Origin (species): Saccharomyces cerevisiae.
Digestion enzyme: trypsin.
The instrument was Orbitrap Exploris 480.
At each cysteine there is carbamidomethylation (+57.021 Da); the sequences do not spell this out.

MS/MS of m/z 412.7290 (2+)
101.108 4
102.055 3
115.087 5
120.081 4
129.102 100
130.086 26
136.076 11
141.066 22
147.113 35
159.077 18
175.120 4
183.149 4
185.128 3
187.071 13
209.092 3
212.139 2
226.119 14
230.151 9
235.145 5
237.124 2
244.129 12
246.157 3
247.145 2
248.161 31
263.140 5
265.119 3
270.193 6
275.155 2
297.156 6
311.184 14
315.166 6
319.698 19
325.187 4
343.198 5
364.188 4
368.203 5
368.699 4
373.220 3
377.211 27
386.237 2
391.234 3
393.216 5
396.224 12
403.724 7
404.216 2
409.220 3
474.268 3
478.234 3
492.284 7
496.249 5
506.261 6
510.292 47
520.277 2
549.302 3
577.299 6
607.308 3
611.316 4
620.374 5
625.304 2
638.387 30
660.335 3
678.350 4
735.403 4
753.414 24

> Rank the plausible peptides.
ADKVYTK [high]

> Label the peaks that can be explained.
147.113 (y1), 248.161 (y2), 510.292 (y4), 638.387 (y5), 319.698 (y5++), 753.414 (y6), 377.211 (y6++), 187.071 (b2), 315.166 (b3), 577.299 (b5), 678.350 (b6), 129.102 (y1-H2O), 130.086 (y1-NH3), 230.151 (y2-H2O), 393.216 (y3-H2O), 492.284 (y4-H2O), 620.374 (y5-H2O), 311.184 (y5-NH3++), 735.403 (y6-H2O), 368.203 (y6-H2O++), 368.699 (y6-NH3++), 297.156 (b3-H2O), 396.224 (b4-H2O), 660.335 (b6-H2O), 159.077 (a2), 549.302 (a5), 403.724 (prec-H2O++), 404.216 (prec-NH3++), 235.145 (int. VY-CO), 237.124 (int. YT-CO), 244.129 (int. DK), 263.140 (int. VY), 265.119 (int. YT), 343.198 (int. DKV), 364.188 (int. VYT), 391.234 (int. KVY), 506.261 (int. DKVY), 101.108 (imm. K), 136.076 (imm. Y)

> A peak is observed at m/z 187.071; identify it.
The signal at m/z 187.071 corresponds to b2, namely the first 2 residues (AD), charge 1+.

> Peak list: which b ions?
b2, b3, b5 and b6.